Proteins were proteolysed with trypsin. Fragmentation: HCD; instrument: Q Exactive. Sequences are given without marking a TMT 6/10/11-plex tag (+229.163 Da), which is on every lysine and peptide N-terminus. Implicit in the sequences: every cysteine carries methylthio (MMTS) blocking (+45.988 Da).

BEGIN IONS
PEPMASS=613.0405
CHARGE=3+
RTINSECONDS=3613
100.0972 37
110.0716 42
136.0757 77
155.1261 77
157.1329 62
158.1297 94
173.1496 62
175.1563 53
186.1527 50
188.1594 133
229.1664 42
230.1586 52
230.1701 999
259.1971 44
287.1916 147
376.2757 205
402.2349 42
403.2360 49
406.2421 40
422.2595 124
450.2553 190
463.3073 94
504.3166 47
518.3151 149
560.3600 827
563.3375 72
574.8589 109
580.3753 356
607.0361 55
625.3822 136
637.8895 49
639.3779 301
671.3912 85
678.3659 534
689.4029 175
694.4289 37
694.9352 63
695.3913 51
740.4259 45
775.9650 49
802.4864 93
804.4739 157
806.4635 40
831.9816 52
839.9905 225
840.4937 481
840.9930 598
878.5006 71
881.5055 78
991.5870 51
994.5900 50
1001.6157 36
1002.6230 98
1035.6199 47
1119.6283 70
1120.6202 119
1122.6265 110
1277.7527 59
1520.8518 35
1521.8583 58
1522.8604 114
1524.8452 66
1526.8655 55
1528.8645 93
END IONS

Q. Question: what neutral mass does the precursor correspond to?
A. 1836.100 Da = 3 × (m/z − 1.00728).

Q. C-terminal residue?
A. K, lysine.

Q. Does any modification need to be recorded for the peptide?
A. No, none.

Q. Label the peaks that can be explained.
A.
- 376.2757: y_1 +K
- 463.3073: y_2 +S
- 560.3600: y_3 +P
- 689.4029: y_4 +E
- 802.4864: y_5 +L
- 580.3753: y_6^2+ +K
- 637.8895: y_7^2+ +D
- 694.4289: y_8^2+ +L
- 775.9650: y_9^2+ +Y
- 287.1916: b_1 +G
- 450.2553: b_2 +Y
- 563.3375: b_3 +L
- 678.3659: b_4 +D
- 1035.6199: b_5 +K
- 518.3151: b_5^2+
- 574.8589: b_6^2+ +L
- 1277.7527: b_7 +E
- 639.3779: b_7^2+
- 671.3912: y_4-18
- 259.1971: a_1
- 422.2595: a_2
- 607.0361: p-18^3+
- 136.0757: Y immonium
- 230.1701: tag ion

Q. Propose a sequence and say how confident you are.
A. GYLDKLEPSK
Conf.: 99%

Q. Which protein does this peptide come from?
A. ATP synthase subunit alpha (ATP5F1A, G1SKT4), residues 494 to 503.

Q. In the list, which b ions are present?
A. b1, b2, b3, b4, b5, b6 and b7.

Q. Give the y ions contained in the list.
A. y1, y2, y3, y4, y5, y6, y7, y8 and y9.